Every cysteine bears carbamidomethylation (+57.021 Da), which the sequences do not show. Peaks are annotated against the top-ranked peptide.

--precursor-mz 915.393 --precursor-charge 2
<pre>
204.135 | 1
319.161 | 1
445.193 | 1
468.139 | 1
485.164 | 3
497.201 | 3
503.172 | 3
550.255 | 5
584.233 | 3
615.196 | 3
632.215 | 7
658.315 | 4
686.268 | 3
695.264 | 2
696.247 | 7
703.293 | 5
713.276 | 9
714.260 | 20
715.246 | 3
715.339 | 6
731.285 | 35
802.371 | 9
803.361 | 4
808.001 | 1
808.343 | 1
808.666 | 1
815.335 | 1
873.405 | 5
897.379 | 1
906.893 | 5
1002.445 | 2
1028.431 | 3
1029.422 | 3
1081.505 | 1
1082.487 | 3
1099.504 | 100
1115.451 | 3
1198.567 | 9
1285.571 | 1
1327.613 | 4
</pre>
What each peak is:
  204.135 y2
  319.161 y3
  445.193 internal-SEEV
  485.164 b5-H2O
  503.172 b5
  550.255 y11++
  615.196 b6-NH3
  632.215 b6
  658.315 y6
  703.293 a7
  713.276 b7-H2O
  714.260 b7-NH3
  715.339 y7
  731.285 b7
  802.371 y8
  873.405 y9
  1002.445 y10
  1082.487 y11-NH3
  1099.504 y11
  1115.451 b11
  1198.567 y12
  1327.613 y13
Assignment: GNDSEEVPEASGPQNDGK
Probability correct: 99%
Molecular formula: C72H112N22O34; Theoretical neutral mass: 1828.7711 Da; Share of listed intensity explained: 84%; Protein: Protein SSX2 (SSX2, Q16385); Position in protein: 120-137; Species: Homo sapiens

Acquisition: Material from Homo sapiens was analysed. For these spectra the fragmentation method was HCD.